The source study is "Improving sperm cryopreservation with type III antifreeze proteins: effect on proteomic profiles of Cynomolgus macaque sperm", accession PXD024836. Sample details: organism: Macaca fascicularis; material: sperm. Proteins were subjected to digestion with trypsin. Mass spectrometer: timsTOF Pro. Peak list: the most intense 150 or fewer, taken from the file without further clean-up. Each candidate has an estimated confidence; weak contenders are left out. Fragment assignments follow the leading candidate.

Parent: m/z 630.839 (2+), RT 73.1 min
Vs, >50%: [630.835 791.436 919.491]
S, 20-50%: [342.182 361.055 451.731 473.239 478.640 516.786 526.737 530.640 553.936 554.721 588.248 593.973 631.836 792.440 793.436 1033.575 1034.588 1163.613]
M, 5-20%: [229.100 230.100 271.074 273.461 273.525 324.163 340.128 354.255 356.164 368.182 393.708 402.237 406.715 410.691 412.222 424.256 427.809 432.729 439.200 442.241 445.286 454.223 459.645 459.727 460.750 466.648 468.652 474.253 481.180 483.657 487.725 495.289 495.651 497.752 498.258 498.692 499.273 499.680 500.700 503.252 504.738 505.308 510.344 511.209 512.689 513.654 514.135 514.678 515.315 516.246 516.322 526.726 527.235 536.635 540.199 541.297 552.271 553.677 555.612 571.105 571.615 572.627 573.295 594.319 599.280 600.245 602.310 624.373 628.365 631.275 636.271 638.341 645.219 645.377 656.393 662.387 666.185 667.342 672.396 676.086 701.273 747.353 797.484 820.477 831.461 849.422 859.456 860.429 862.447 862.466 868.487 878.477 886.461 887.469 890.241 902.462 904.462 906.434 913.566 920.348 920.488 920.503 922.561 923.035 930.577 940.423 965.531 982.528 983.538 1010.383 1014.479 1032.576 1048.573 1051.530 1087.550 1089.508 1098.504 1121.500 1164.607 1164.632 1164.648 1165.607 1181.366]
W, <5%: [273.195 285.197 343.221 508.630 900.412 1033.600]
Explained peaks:
* 229.100 = b2
* 342.182 = b3
* 451.731 = y7-NH3(2+)
* 516.786 = y8(2+)
* 599.280 = b5
* 630.835 = prec(2+)
* 662.387 = y5
* 791.436 = y6
* 792.440 = y6 M+1
* 902.462 = y7-NH3
* 919.491 = y7
* 920.488 = y7 M+1
* 1032.576 = y8
* 1163.613 = y9
* 1164.607 = y9 M+1
* 1165.607 = y9 M+2
Ranked matches:
#1 PMLQEFIINR | confident
Share of listed intensity explained: 23%; Bond coverage: 5 of 9; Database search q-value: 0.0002; Termini: one end was not made by the enzyme; Stretches of unproven order: F6-R10